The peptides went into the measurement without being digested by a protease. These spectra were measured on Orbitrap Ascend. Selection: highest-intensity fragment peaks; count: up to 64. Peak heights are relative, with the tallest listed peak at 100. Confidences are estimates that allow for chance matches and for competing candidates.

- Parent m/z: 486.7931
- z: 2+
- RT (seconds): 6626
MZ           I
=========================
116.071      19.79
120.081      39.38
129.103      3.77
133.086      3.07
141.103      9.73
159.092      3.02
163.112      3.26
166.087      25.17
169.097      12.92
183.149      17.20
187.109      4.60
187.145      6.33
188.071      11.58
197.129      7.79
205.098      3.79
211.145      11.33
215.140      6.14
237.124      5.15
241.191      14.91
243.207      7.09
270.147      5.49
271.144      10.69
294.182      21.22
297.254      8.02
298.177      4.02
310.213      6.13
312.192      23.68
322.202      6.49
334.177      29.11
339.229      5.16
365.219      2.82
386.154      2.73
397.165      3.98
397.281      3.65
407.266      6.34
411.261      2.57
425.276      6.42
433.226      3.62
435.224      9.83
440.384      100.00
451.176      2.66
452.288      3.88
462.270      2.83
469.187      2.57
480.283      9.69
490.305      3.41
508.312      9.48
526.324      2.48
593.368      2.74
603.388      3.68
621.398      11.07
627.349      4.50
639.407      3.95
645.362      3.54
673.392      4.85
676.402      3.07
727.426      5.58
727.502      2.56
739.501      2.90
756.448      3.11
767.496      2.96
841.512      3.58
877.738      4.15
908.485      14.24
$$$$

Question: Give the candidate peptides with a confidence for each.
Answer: ITIPITPAF
Probability correct: 99%

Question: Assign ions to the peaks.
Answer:
ion	m/z
Imm-F	120.081
y3	334.177
y1	166.087
TIP internal	312.192
TIP-H2O internal	294.182
b6-H2O	621.398
y4	435.224
PITPA internal	480.283
b2-H2O	197.129
b4	425.276
b4-H2O	407.266
a2	187.145
b2	215.140
b3-H2O	310.213
TPA internal	270.147
y2	237.124
y6-H2O	627.349
b6	639.407
a4	397.281
y6	645.362

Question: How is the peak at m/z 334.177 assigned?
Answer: The ion observed at m/z 334.177 is y3. It represents the last 3 residues (PAF), charge 1+.

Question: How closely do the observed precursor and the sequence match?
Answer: theoretical_mz=486.7919; error=+2.5 ppm.

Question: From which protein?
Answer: Sterile alpha motif domain-containing protein 9 (SAMD9, Q5K651), residues 1549 to 1557.

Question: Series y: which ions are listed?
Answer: y1, y2, y3, y4 and y6.